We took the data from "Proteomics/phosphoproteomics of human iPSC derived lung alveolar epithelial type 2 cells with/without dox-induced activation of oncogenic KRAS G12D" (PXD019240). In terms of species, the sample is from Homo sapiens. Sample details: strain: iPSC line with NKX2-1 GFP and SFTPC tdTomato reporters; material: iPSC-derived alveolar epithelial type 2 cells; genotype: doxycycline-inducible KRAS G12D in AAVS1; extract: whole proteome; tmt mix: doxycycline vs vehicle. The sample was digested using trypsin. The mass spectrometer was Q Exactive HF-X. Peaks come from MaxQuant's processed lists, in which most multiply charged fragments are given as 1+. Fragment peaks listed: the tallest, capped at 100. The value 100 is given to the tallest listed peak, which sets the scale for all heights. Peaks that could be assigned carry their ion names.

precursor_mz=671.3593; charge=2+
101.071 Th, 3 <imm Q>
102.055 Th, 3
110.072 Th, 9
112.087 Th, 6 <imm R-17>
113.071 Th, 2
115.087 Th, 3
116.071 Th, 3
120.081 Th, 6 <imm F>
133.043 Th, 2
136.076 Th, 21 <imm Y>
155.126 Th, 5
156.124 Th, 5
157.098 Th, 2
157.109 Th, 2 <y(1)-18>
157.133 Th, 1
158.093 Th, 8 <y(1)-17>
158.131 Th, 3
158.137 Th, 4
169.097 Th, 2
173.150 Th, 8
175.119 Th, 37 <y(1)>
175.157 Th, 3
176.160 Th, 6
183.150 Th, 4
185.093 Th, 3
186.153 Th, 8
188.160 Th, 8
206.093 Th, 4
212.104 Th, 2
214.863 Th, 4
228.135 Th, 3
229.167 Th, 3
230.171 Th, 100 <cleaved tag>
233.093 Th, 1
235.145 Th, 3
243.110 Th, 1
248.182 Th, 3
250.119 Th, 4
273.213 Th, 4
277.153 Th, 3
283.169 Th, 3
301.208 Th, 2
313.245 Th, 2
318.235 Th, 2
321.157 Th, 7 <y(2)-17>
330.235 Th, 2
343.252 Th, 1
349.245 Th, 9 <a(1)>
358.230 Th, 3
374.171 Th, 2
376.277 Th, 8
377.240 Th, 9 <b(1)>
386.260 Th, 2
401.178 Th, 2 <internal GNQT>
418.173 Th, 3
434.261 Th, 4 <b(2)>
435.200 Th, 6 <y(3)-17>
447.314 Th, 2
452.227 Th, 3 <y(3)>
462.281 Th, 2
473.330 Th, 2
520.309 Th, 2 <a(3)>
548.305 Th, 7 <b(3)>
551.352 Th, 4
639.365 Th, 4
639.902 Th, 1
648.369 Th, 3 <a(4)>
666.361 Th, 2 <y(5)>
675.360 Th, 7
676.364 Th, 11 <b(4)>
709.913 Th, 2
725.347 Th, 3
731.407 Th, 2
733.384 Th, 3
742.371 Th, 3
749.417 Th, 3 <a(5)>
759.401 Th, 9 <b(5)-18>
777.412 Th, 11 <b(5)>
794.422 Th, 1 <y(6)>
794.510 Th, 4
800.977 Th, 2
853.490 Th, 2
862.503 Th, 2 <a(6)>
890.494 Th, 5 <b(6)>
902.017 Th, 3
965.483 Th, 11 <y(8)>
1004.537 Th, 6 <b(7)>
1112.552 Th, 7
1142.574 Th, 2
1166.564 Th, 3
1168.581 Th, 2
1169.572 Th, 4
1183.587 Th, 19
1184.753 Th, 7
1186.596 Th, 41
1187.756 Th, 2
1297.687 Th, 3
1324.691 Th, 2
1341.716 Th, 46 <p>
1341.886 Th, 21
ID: [+229.1629]-FGNQTLNYR (99%)
Chemical formula: C57[13C]4H93N16[15N]O17 | Monoisotopic mass: 1340.7040 Da | Mass error: +0.0 ppm | Cleavages seen: 8 of 8 | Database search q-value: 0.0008 | Protein's organism: Homo sapiens | Precursor neutral mass: 1340.704 Da | Residues whose order the peaks leave open: none